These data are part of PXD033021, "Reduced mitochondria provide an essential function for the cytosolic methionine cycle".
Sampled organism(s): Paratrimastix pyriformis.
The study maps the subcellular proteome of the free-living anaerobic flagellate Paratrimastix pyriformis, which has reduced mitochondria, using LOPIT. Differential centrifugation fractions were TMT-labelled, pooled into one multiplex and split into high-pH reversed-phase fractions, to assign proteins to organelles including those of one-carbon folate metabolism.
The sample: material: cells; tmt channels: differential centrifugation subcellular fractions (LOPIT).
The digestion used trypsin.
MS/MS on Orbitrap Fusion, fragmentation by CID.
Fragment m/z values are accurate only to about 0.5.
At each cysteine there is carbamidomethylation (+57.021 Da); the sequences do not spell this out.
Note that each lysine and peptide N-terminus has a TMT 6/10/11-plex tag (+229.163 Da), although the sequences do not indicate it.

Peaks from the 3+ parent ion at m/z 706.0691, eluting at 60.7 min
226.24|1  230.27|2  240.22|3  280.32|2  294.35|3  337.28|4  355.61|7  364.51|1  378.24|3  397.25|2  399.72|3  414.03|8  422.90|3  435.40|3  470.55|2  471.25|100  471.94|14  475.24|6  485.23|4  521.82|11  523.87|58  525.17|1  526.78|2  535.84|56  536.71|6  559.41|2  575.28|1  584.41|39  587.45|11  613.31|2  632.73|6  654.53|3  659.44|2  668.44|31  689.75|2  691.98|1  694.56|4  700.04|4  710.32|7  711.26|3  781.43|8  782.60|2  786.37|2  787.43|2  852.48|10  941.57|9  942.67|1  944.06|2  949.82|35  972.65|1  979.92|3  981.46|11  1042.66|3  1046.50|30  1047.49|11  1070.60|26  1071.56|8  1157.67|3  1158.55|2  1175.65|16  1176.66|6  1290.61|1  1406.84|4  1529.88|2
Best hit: KPAADEPPAAPQAPAAR (high, 99%)
Chemical formula: C88[13C]8H156N24[15N]2O27
Calculated monoisotopic mass: 2115.1842 Da
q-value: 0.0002
Protein match: protein-tyrosine-phosphatase (PAPYR_3246, A0ABQ8UN49)
Residues: 1285-1301
Protein's organism: Paratrimastix pyriformis
Measured neutral mass: 2115.185 Da
Residues the ladder does not order: P2-A3, A13-R17
Fragment matches:
226.24|1 [?]  230.27|2 [?]  240.22|3 [?]  280.32|2 [?]  294.35|3 [b1++]  337.28|4 [?]  355.61|7 [y7++]  364.51|1 [?]  378.24|3 [b3++]  397.25|2 [?]  399.72|3 [?]  414.03|8 [b4++]  422.90|3 [?]  435.40|3 [?]  470.55|2 [?]  471.25|100 [b5++]  471.94|14 [?]  475.24|6 [y10++]  485.23|4 [y5]  521.82|11 [?]  523.87|58 [y11++]  525.17|1 [?]  526.78|2 [?]  535.84|56 [b6++]  536.71|6 [?]  559.41|2 [?]  575.28|1 [?]  584.41|39 [b7++]  587.45|11 [b1]  613.31|2 [y6]  632.73|6 [b8++]  654.53|3 [?]  659.44|2 [b9-H2O++]  668.44|31 [b9++]  689.75|2 [?]  691.98|1 [?]  694.56|4 [?]  700.04|4 [prec-H2O+++]  710.32|7 [y7]  711.26|3 [y7 isotope]  781.43|8 [y8]  782.60|2 [y8 isotope]  786.37|2 [?]  787.43|2 [?]  852.48|10 [y9]  941.57|9 [b5]  942.67|1 [b5 isotope]  944.06|2 [?]  949.82|35 [?]  972.65|1 [?]  979.92|3 [?]  981.46|11 [?]  1042.66|3 [a6]  1046.50|30 [y11]  1047.49|11 [y11 isotope]  1070.60|26 [b6]  1071.56|8 [b6 isotope]  1157.67|3 [y12-H2O]  1158.55|2 [y12-H2O isotope]  1175.65|16 [y12]  1176.66|6 [y12 isotope]  1290.61|1 [y13]  1406.84|4 [b10]  1529.88|2 [?]